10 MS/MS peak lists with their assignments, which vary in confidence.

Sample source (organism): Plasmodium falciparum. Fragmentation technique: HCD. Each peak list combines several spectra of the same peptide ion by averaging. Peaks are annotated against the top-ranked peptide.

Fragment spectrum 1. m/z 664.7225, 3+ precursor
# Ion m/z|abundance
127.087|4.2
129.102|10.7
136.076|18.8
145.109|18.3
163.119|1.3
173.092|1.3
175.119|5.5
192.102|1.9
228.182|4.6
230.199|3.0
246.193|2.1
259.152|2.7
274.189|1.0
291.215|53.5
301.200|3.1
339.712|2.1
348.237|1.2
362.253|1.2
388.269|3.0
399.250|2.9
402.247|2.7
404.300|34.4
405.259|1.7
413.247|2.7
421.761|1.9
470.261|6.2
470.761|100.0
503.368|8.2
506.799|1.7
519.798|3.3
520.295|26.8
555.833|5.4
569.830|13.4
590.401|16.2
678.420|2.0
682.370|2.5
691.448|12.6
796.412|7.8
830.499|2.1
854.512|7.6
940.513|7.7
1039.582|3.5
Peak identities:
- 291.215: y1
- 404.300: y2
- 503.368: y3
- 590.401: y4
- 691.448: y5
- 854.512: y6
- 259.152: b1
- 678.420: b3
- 339.712: b3^2
- 413.247: b4^2
- 940.513: b5
- 470.761: b5^2
- 1039.582: b6
- 520.295: b6^2
- 569.830: b7^2
- 274.189: y1-NH3
- 682.370: int(FK(itraq4)FD)
- 136.076: immonium Y
- 145.109: whole tag
Shortlist:
- (itraq4)-NFK(itraq4)FDVVYTSVLK(itraq4) (99%)
Molecular formula: C87[13C]9H150N19[15N]3O23

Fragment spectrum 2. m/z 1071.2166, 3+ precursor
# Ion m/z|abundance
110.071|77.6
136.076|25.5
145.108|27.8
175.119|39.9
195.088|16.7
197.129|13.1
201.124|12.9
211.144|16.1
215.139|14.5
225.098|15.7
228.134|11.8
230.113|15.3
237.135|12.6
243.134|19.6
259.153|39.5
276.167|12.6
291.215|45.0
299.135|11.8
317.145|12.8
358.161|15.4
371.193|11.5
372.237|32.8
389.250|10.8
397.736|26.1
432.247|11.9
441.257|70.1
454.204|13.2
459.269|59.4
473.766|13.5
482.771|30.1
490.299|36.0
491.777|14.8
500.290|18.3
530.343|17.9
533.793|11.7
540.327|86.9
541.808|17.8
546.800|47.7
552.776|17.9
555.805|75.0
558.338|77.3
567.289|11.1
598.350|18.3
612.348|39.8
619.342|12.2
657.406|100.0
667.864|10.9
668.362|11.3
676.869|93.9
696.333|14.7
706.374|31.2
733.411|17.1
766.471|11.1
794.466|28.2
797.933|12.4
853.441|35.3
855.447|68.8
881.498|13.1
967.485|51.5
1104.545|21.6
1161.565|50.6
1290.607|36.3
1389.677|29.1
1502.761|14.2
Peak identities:
- 175.119: y1
- 276.167: y2
- 389.250: y3
- 490.299: y4
- 619.342: y5
- 706.374: y6
- 853.441: y7
- 967.485: y8
- 1104.545: y9
- 552.776: y9^2
- 1161.565: y10
- 1290.607: y11
- 1389.677: y12
- 1502.761: y13
- 259.153: b1
- 372.237: b2
- 459.269: b3
- 558.338: b4
- 657.406: b5
- 794.466: b6
- 397.736: b6^2
- 881.498: b7
- 441.257: b7^2
- 491.777: b8^2
- 555.805: b9^2
- 612.348: b10^2
- 676.869: b11^2
- 733.411: b12^2
- 797.933: b13^2
- 855.447: b14^2
- 540.327: b4-H2O
- 432.247: b7-H2O^2
- 482.771: b8-H2O^2
- 546.800: b9-H2O^2
- 667.864: b11-H2O^2
- 668.362: b11-NH3^2
- 530.343: a4
- 766.471: a6
- 195.088: int(GH)
- 197.129: int(TL-H2O)
- 201.124: int(LS)
- 215.139: int(TL)
- 225.098: int(HS)
- 230.113: int(TQ)
- 237.135: int(VH)
- 243.134: int(IE)
- 299.135: int(STQ-H2O)
- 317.145: int(STQ)
- 358.161: int(IED)
- 371.193: int(QIE)
- 454.204: int(HSTQ)
- 110.071: immonium H
- 145.108: whole tag
Shortlist:
- (itraq4)-NLSVVHSTQIEIEDIVEGHNFSETLTR (99%)
Molecular formula: C136[13C]3H223N38[15N]O48

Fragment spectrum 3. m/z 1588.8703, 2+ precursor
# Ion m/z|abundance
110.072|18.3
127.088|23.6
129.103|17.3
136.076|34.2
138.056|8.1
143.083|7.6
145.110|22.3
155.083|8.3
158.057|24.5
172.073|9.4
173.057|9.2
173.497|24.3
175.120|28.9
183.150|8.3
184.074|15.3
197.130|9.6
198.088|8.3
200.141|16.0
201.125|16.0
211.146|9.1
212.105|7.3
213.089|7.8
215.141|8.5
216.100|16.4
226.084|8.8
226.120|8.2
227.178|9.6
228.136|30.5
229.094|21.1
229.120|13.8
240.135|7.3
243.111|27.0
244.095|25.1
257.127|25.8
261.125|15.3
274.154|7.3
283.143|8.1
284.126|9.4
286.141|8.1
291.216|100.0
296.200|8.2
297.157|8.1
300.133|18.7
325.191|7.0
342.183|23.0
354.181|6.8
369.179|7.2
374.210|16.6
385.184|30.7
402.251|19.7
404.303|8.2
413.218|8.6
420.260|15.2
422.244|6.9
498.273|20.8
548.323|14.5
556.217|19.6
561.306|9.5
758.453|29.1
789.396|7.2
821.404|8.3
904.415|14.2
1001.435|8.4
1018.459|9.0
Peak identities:
- 291.216: y1
- 548.323: y3
- 758.453: y5
- 561.306: b4
- 789.396: b6
- 904.415: b7
- 1018.459: b8
- 402.251: y2-NH3
- 1001.435: b8-NH3
- 374.210: int(PLY)
- 136.076: immonium Y
- 145.110: whole tag
Shortlist:
- (itraq4)-SITDNNDNVLPLYLLELFSIPIEQK(itraq4) (90%)
Molecular formula: C140[13C]6H234N32[15N]2O44

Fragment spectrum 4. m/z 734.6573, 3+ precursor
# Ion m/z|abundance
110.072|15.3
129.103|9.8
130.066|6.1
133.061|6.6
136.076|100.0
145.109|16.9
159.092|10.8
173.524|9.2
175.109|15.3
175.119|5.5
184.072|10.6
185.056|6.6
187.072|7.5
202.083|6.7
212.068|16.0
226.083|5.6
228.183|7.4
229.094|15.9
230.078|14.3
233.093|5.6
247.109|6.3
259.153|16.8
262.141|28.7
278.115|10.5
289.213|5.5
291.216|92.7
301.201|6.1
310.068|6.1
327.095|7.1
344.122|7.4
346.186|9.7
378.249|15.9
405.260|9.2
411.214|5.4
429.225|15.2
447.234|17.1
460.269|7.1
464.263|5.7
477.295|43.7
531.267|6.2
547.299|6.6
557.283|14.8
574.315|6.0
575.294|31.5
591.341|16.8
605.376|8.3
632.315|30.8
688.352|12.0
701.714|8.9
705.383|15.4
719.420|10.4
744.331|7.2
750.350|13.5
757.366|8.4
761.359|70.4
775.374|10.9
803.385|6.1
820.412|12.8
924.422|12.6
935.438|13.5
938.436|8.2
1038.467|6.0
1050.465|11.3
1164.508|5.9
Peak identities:
- 291.216: y1
- 477.295: y2
- 591.341: y3
- 705.383: y4
- 820.412: y5
- 935.438: y6
- 1050.465: y7
- 1164.508: y8
- 259.153: b1
- 346.186: b2
- 447.234: b3
- 575.294: b4
- 632.315: b5
- 761.359: b6
- 924.422: b7
- 1038.467: b8
- 460.269: y2-NH3
- 574.315: y3-NH3
- 688.352: y4-NH3
- 803.385: y5-NH3
- 429.225: b3-H2O
- 557.283: b4-H2O
- 744.331: b6-NH3
- 547.299: a4
- 187.072: int(GE)
- 202.083: int(ND-CO)
- 229.094: int(NN)
- 230.078: int(ND)
- 278.115: int(YN)
- 344.122: int(NND)
- 136.076: immonium Y
- 159.092: immonium W
- 145.109: whole tag
Shortlist:
- (itraq4)-NSTQGEYNNDDDNNWK(itraq4) (99%)
Molecular formula: C85[13C]6H132N26[15N]2O36

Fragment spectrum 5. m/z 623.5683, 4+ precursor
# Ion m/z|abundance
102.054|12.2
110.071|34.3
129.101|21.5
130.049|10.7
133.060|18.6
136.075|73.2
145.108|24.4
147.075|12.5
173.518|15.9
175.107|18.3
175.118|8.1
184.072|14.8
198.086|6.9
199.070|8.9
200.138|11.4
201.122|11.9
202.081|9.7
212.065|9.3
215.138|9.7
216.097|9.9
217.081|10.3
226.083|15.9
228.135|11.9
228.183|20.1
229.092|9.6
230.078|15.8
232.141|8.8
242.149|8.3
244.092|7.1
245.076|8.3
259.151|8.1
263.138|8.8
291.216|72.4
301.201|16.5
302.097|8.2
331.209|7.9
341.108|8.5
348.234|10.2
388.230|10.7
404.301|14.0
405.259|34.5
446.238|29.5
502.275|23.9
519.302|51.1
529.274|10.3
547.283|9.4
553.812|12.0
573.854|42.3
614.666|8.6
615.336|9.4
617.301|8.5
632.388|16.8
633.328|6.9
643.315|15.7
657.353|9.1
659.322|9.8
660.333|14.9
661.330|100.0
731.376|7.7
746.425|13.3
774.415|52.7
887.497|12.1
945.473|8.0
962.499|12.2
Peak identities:
- 291.216: y1
- 405.259: y2
- 519.302: y3
- 632.388: y4
- 746.425: y5
- 962.499: y7
- 232.141: b1
- 331.209: b2
- 446.238: b3
- 547.283: b4
- 661.330: b5
- 774.415: b6
- 887.497: b7
- 388.230: y2-NH3
- 502.275: y3-NH3
- 945.473: y7-NH3
- 529.274: b4-H2O
- 643.315: b5-H2O
- 633.328: a5
- 198.086: int(TN-H2O)
- 199.070: int(DT-H2O)
- 200.138: int(NI-CO)
- 202.081: int(ND-CO)
- 216.097: int(TN)
- 217.081: int(DT)
- 228.135: int(NI)
- 229.092: int(NN)
- 230.078: int(ND)
- 242.149: int(LQ)
- 245.076: int(DE)
- 302.097: int(DEG)
- 102.054: immonium E
- 145.108: whole tag
Shortlist:
- (itraq4)-SVDTNILQNDEGVDTNINNK(itraq4) (99%)
Molecular formula: C97[13C]6H171N29[15N]2O40

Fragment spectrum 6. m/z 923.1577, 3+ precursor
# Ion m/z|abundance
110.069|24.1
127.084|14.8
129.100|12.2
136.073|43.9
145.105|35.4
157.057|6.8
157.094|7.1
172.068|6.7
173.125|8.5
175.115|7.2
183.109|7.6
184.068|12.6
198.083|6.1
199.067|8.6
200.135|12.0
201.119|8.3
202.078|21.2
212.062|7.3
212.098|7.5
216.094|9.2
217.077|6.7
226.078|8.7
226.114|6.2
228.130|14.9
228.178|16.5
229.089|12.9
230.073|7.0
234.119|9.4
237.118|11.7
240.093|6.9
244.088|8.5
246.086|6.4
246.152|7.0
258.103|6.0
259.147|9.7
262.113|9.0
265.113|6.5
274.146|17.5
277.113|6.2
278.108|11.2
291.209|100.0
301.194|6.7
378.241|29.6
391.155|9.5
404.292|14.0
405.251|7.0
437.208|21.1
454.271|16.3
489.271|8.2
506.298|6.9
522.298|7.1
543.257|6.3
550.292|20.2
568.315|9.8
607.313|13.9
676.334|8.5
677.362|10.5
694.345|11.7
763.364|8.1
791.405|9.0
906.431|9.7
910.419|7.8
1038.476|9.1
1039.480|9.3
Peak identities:
- 291.209: y1
- 454.271: y2
- 568.315: y3
- 259.147: b1
- 543.257: b4-H2O
- 136.073: immonium Y
Shortlist:
- (itraq4)-NNTSINNNIDK(itraq4)NLDDILNYK(itraq4) (60%)

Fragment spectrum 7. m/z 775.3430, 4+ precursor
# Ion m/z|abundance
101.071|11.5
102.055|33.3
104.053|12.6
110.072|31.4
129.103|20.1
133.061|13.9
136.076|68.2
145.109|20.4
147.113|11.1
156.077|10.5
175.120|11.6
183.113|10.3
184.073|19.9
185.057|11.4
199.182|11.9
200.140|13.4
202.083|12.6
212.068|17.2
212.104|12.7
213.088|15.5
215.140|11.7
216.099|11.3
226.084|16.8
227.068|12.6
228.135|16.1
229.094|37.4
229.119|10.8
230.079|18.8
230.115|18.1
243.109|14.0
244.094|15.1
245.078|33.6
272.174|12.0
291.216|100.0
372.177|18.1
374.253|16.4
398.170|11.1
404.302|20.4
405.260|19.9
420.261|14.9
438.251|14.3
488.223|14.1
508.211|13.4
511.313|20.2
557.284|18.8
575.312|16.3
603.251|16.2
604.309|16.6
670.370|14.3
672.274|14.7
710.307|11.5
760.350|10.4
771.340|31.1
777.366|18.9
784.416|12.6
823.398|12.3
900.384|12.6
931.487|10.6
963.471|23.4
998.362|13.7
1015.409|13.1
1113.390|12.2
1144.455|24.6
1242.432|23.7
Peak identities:
- 291.216: y1
- 438.251: y2
- 575.312: y3
- 931.487: y6
- 488.223: b3
- 603.251: b4
- 998.362: b7
- 1113.390: b8
- 1242.432: b9
- 374.253: y2-CH4SO
- 511.313: y3-CH4SO
- 672.274: b5-H3PO4
- 771.340: b6-H3PO4
- 900.384: b7-H3PO4
- 1015.409: b8-H3PO4
- 1144.455: b9-H3PO4
- 101.071: immonium Q
- 102.055: immonium E
- 104.053: immonium M
- 110.072: immonium H
- 145.109: whole tag
Shortlist:
- (itraq4)-NNDDS(ph)VEDELLLNQNDDDQLHM(ox)K(itraq4) (99%)
Molecular formula: C117[13C]6H197N34[15N]2O53PS

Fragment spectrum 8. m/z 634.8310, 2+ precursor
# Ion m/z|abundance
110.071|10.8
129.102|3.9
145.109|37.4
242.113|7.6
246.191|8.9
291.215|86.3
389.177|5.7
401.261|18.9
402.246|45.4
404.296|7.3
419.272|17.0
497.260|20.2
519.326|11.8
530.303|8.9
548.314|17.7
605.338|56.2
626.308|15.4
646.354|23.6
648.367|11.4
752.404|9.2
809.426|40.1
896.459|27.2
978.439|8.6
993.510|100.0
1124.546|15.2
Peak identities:
- 291.215: y1
- 419.272: y2
- 548.314: y3
- 605.338: y4
- 752.404: y5
- 809.426: y6
- 896.459: y7
- 993.510: y8
- 497.260: y8^2
- 978.439: b8
- 401.261: y2-H2O
- 402.246: y2-NH3
- 530.303: y3-H2O
- 242.113: int(PSG)
- 389.177: int(PSGF)
- 145.109: whole tag
Shortlist:
- (itraq4)-MPSGFGEQK(itraq4) (99%)
Molecular formula: C50[13C]6H89N13[15N]2O16S

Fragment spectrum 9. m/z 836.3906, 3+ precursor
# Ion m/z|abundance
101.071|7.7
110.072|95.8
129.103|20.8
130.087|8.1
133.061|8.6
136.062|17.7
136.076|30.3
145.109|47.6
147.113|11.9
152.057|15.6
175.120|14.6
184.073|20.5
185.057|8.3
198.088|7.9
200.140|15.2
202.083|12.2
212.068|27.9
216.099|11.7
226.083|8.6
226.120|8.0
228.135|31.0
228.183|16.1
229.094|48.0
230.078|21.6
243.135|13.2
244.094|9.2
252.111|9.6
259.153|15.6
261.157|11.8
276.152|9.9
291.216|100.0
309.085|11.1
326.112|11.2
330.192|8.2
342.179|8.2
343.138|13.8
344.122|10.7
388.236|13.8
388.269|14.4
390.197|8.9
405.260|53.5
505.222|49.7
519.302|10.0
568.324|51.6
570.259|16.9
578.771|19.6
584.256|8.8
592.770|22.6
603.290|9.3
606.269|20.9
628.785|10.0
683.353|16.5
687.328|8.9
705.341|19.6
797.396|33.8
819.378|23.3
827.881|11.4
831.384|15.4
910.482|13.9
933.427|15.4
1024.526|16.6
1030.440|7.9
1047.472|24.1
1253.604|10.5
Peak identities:
- 291.216: y1
- 405.260: y2
- 568.324: y3
- 683.353: y4
- 342.179: y4^2
- 797.396: y5
- 910.482: y6
- 1024.526: y7
- 276.152: b1
- 390.197: b2
- 505.222: b3
- 606.269: b4
- 705.341: b5
- 819.378: b6
- 933.427: b7
- 1047.472: b8
- 592.770: b9^2
- 388.236: y2-NH3
- 687.328: b5-H2O
- 1030.440: b8-NH3
- 584.256: b9-NH3^2
- 200.140: int(NI-CO)
- 202.083: int(ND-CO)
- 228.135: int(NI)
- 229.094: int(NN)
- 230.078: int(ND)
- 252.111: int(NH)
- 343.138: int(NNN)
- 110.072: immonium H
- 136.076: immonium Y
- 145.109: whole tag
Shortlist:
- (itraq4)-MNDTVNNNHANNNINDYNK(itraq4) (99%)
Molecular formula: C96[13C]6H159N33[15N]2O37S

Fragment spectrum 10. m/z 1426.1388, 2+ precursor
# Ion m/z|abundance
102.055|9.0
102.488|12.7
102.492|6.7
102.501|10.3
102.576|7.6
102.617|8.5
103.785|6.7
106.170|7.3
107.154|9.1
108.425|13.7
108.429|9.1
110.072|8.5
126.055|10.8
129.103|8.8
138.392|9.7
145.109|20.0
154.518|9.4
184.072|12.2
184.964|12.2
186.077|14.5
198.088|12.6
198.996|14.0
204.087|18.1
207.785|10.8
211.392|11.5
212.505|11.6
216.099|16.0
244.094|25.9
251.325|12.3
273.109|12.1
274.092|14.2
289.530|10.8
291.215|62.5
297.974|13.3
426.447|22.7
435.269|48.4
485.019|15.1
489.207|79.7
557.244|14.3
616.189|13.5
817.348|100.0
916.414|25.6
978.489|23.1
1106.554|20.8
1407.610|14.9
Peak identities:
- 291.215: y1
- 435.269: y3
- 978.489: y8
- 1106.554: y10
- 489.207: b3
- 817.348: b6
- 916.414: b7
- 102.055: immonium E
- 145.109: whole tag
Shortlist:
- (itraq4)-NDDVNDVINNDDEEGANNSLDGSK(itraq4) (90%)
Molecular formula: C107[13C]6H179N33[15N]2O51